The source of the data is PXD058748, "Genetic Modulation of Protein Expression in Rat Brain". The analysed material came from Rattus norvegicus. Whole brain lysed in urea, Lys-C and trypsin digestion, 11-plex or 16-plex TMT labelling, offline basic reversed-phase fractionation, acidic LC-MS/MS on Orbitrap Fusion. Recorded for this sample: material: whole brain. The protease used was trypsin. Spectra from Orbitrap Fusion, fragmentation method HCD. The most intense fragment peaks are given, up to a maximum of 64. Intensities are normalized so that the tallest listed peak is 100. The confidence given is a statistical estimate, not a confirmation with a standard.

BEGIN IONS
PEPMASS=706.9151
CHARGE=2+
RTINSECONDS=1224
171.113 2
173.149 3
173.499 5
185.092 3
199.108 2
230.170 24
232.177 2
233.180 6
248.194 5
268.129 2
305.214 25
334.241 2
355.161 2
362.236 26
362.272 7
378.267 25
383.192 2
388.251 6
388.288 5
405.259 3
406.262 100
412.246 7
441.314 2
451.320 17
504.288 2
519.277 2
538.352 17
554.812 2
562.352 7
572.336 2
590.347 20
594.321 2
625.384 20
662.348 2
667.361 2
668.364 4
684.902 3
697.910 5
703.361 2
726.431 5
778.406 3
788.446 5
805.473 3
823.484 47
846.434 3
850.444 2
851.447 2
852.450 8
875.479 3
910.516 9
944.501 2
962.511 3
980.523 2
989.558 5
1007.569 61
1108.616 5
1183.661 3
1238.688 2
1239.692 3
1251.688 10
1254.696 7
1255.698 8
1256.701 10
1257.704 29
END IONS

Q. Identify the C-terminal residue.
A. Lysine, i.e. K.

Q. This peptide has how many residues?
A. 8 amino acid residues.

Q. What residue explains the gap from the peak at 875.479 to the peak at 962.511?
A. They sit 87.032 apart, and that matches serine (S) (residue mass 87.032).

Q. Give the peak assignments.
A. 451.320 = y1+ +K(tmtpro), 538.352 = y2+ +S, 625.384 = y3+ +S, 726.431 = y4+ +T, 823.484 = y5+ +P, 412.246 = y5++, 910.516 = y6+ +S, 1007.569 = y7+ +P, 504.288 = y7++, 406.262 = b1+ +(tmtpro)-T, 590.347 = b3+ +PS, 788.446 = b5+ +PT, 875.479 = b6+ +S, 962.511 = b7+ +S, 805.473 = y5-H2O+, 989.558 = y7-H2O+, 572.336 = b3-H2O+, 944.501 = b7-H2O+, 378.267 = a1+, 562.352 = a3+, 697.910 = p-H2O++, 171.113 = internal PT-CO, 185.092 = internal PS, 199.108 = internal PT, 383.192 = internal PSPT, 305.214 = intact tag

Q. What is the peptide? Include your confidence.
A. (tmtpro)-TPSPTSSK(tmtpro)
Assignment confidence: 0.99
Other candidates: none in contention

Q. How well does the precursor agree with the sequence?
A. theoretical_mz=706.9157; error=-0.8 ppm.

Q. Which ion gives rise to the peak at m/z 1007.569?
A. The m/z 1007.569 peak is y7+, meaning the last 7 residues (PSPTSSK), charge 1+.

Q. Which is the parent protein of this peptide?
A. Adenylyl cyclase-associated protein 2 (Cap2, P52481), residues 307 to 314.